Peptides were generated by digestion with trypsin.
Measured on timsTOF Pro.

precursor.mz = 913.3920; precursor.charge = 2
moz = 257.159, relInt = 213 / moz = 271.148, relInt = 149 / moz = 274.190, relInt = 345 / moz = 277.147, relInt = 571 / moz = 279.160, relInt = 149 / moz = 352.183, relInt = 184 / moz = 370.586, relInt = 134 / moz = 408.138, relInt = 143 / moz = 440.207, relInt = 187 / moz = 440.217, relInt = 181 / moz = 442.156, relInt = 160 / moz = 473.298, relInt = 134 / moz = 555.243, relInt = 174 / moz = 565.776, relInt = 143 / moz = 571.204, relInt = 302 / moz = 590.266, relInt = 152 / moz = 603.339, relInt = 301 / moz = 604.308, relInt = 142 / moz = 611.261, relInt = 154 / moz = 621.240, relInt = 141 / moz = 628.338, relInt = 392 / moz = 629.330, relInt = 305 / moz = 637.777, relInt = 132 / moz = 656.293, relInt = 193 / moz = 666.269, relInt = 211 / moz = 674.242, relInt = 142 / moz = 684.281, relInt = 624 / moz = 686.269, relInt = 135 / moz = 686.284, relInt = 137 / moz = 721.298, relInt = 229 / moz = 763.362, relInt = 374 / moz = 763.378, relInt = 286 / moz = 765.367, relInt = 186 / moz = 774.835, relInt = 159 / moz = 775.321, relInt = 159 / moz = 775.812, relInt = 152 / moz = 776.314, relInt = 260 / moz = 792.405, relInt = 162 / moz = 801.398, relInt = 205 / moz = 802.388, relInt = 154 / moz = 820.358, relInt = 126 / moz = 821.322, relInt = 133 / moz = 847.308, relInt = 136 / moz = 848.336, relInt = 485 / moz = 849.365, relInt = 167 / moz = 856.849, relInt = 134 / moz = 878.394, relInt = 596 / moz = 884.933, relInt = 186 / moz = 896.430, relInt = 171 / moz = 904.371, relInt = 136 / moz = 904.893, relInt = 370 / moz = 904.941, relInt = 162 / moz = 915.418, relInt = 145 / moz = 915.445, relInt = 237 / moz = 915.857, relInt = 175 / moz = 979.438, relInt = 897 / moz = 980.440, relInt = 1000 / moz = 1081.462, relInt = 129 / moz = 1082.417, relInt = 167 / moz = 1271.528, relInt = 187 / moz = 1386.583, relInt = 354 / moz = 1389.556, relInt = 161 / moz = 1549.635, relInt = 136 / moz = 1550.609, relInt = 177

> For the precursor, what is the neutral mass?
Evaluating 2 × (m/z − 1.00728) gives 1824.769 Da.

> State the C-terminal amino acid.
Arginine, symbol R.

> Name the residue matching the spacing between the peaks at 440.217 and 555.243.
The separation is 115.026, consistent with aspartate (D) at residue mass 115.027.

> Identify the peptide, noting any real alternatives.
IYYDEYTDC[Carbamidomethyl]SLEVR [0.99]

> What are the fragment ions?
274.190 y2, 603.339 y5, 763.378 y6, 878.394 y7, 979.438 y8, 1271.528 y10, 1386.583 y11, 1549.635 y12, 775.321 y12++, 856.849 y13++, 277.147 b2, 440.217 b3, 555.243 b4, 684.281 b5, 257.159 y2-NH3, 848.336 y13-NH3++, 666.269 b5-H2O, 904.371 parent-H2O++, 904.893 parent-NH3++, 408.138 int(YDE), 442.156 int(YYD), 980.440 y8 13C

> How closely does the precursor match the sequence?
The deviation from the calculated m/z of 913.4011 is -10.0 ppm.

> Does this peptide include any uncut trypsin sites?
Zero.